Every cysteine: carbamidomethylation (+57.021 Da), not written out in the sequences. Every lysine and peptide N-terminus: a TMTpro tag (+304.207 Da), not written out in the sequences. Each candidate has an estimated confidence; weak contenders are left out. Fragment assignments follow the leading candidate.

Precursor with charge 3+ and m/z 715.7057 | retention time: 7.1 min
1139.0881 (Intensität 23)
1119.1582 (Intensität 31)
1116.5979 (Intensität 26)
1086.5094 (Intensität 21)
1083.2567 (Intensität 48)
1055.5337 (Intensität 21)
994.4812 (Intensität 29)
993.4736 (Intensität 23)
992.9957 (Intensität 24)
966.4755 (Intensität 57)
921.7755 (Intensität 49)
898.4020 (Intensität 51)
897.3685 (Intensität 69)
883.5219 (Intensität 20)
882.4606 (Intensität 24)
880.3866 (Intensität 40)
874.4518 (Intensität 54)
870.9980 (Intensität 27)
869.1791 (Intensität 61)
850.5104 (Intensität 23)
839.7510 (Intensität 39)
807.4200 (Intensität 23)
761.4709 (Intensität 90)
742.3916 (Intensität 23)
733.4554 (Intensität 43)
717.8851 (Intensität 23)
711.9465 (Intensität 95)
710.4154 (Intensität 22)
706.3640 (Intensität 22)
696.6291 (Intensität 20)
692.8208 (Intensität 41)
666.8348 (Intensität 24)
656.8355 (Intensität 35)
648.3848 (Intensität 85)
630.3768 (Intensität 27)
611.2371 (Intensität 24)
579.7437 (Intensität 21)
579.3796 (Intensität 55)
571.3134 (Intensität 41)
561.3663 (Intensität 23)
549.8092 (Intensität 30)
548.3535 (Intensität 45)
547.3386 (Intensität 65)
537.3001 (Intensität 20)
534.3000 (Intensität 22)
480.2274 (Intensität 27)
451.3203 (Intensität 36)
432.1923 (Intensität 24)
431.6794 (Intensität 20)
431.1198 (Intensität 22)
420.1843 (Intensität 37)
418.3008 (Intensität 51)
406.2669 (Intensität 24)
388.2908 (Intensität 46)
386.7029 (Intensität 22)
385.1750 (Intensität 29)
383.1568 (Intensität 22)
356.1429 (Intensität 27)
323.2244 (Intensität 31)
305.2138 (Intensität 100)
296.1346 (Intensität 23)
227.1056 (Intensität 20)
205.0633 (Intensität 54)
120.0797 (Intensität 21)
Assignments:
ion	m/z
whole tag	305.2138
int. PEE	356.1429
b1	418.3008
y1	451.3203
b2	547.3386
y2-H2O	561.3663
y2	579.3796
b3-H2O	630.3768
b3	648.3848
y9++	692.8208
y3	710.4154
b4	761.4709
y4-H2O	807.4200
y5	882.4606
b7	1116.5979
Matches: {"LETLPEEM[Oxidation]GDMQK": "99%"}
PTMs: oxidation on M8; Intensity explained: 30%; Organism: Homo sapiens; Measured neutral mass: 2144.095 Da; Residues the ladder does not order: P5-E7, G9-D10

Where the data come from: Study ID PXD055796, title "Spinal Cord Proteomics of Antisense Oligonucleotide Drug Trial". The sample is from Homo sapiens. The sample: run type: fraction series; material: spinal cord tissue; extract: high-pH reversed-phase peptide fraction; fraction: 55. Digestion of the proteins employed trypsin. The measurements used Orbitrap Astral as the mass spectrometer and HCD for fragmentation.